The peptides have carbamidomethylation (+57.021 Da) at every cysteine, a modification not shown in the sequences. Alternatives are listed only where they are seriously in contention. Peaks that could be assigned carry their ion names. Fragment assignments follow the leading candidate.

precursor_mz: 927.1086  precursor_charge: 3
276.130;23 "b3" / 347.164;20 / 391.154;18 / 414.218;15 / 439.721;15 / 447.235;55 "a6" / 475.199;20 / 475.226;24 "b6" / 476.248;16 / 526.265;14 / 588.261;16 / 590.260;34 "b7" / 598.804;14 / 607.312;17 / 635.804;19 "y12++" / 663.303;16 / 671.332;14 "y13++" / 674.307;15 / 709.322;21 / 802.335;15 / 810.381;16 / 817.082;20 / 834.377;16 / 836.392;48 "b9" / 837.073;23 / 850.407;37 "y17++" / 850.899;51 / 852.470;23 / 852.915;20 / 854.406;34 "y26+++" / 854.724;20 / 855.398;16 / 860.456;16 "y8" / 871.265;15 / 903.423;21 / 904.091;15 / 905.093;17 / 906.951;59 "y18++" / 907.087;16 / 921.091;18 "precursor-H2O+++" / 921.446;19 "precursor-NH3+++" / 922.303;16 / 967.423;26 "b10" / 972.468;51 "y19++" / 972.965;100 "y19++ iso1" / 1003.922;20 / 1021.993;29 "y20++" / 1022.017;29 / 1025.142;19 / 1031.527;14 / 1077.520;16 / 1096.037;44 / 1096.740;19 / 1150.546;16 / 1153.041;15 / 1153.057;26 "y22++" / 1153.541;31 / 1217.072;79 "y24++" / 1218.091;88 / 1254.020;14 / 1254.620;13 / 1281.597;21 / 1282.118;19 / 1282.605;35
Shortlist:
  AFGAGADFVMLGGMLAGHSESGGELIER (90%)
Modifications: none | Calculated mass: 2778.3105 Da | Error: -2.4 ppm | Explained intensity: 43% | Bond coverage: 12 of 27 | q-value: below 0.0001 | Precursor neutral mass: 2778.304 Da

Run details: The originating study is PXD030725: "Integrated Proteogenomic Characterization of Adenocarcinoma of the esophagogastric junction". The biological source of the sample is Homo sapiens. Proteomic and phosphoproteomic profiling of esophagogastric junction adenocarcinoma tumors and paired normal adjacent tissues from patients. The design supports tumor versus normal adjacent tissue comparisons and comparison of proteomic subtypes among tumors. Sample details: material: esophagogastric junction tissue. The peptides result from digestion with trypsin. Spectra were acquired on autoflex.